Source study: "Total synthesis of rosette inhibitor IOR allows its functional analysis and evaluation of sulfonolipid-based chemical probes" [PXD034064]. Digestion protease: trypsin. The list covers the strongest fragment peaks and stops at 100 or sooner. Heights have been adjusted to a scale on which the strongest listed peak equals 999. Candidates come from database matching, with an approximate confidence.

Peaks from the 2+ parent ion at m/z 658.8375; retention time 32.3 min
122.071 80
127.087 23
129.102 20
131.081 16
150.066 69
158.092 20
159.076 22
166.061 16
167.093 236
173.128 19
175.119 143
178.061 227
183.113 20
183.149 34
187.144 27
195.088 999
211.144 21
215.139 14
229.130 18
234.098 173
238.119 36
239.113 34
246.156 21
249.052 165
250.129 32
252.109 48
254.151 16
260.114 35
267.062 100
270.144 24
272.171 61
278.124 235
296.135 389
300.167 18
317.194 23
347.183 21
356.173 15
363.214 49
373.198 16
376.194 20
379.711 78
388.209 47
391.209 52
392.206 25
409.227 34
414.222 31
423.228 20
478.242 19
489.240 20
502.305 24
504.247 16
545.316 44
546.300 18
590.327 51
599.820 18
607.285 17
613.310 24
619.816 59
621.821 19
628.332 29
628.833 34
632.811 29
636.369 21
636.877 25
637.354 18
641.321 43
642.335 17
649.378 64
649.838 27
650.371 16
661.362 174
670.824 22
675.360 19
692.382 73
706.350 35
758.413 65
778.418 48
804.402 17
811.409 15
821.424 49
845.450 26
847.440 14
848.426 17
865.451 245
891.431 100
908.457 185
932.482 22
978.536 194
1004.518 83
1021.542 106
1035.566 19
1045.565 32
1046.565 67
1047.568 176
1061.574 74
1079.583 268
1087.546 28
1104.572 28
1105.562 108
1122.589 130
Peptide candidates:
- GHTISEFGK[Carbamyl]AAR, 0.85
Modified residues: carbamylation on K9
Monoisotopic mass: 1315.6633 Da
Intensity explained: 47%
Residues the ladder does not order: G1-H2, G8-K9
Ion assignments:
158.092: y1-NH3
167.093: a2
175.119: y1
187.144: int TI-CO
195.088: b2
215.139: int TI
229.130: y2-NH3
239.113: int HT
246.156: y2
278.124: b3-H2O
296.135: b3
300.167: y3-NH3
317.194: y3
376.194: int FGK[Carbamyl]
391.209: b4-H2O
478.242: b5-H2O
545.316: y5
607.285: b6-H2O
649.838: p-H2O^2
675.360: y6-NH3
692.382: y6
804.402: y7-NH3
821.424: y7
891.431: y8-NH3
908.457: y8
1004.518: y9-NH3
1021.542: y9
1104.572: y10-H2O
1105.562: y10-NH3
1122.589: y10